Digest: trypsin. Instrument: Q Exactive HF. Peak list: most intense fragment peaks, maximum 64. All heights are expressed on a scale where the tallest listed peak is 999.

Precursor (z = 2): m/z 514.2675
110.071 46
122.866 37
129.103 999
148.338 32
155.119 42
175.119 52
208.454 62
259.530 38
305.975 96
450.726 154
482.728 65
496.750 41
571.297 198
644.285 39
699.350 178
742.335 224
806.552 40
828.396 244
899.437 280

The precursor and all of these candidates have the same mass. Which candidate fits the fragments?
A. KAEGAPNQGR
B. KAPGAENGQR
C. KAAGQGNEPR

Final answer: A, KAEGAPNQGR. b and y ions that find a matching peak: 5 for A, 3 for B and 3 for C.

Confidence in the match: secure, 99%
Fragment matches: y1 at 175.119, y5 at 571.297, y7 at 699.350, y8 at 828.396, y9 at 899.437